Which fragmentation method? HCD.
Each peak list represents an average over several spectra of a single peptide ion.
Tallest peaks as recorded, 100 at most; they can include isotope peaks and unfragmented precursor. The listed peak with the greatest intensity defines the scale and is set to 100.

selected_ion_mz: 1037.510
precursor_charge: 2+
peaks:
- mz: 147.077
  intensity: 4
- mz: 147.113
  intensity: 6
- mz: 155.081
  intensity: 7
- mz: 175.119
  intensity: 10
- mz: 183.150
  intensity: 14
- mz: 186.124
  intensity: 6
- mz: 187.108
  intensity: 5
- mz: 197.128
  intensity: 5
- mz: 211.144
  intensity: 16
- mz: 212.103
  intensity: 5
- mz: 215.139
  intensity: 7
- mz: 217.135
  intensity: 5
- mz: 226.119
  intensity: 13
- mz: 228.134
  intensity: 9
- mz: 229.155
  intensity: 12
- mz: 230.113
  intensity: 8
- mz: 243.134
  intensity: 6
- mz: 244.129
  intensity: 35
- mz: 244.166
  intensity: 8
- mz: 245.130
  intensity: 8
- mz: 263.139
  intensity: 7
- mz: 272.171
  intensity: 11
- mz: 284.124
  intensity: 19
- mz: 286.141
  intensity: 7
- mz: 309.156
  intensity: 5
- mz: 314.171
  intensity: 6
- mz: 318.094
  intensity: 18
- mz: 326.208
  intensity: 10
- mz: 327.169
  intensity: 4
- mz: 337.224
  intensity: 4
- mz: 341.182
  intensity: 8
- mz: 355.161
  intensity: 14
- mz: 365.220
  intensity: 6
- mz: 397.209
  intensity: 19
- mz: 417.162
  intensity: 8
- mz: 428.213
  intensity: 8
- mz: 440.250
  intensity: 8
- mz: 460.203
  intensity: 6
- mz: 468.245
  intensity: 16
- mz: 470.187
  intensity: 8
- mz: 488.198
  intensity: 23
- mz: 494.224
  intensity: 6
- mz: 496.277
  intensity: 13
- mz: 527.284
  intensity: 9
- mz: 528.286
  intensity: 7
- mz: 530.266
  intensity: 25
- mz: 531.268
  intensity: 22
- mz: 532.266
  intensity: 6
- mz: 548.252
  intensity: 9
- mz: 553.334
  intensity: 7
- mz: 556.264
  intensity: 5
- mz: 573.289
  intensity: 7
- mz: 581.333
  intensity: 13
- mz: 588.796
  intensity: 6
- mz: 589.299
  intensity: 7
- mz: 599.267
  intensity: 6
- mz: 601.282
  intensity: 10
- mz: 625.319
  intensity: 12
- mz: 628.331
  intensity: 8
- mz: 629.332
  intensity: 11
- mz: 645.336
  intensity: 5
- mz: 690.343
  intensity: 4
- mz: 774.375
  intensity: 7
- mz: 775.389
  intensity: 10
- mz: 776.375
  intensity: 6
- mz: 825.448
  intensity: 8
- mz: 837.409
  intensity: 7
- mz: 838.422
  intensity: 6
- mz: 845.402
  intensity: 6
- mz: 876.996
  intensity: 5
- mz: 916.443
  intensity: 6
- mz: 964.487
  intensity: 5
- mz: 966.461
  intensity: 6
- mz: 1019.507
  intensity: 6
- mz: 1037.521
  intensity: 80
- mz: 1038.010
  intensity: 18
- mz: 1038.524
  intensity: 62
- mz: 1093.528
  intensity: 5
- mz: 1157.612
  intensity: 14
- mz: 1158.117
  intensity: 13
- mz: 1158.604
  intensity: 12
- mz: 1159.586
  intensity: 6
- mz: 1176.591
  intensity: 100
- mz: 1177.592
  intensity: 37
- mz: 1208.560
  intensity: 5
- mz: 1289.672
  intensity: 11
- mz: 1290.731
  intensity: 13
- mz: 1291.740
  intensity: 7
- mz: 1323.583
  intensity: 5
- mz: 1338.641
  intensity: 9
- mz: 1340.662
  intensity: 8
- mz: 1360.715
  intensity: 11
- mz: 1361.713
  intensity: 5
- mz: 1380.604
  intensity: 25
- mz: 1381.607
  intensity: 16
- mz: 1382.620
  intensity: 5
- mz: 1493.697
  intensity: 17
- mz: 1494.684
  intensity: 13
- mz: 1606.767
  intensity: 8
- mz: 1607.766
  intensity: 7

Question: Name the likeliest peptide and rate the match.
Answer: PGAELLLGDDESINATMTAR [high, 99%]

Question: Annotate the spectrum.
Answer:
- b2, 155.081
- y1, 175.119
- b3, 226.119
- a4, 327.169
- b4, 355.161
- a5, 440.250
- b5, 468.245
- a6, 553.334
- b6, 581.333
- y17-NH3++, 916.443
- y9, 964.487
- precursor++, 1037.521
- precursor++ isotope, 1038.010
- y10, 1093.528
- y11, 1208.560
- y12, 1323.583
- y13, 1380.604
- y13 isotope, 1381.607
- y13 2nd isotope, 1382.620
- y14, 1493.697
- y14 isotope, 1494.684
- y15, 1606.767
- y15 isotope, 1607.766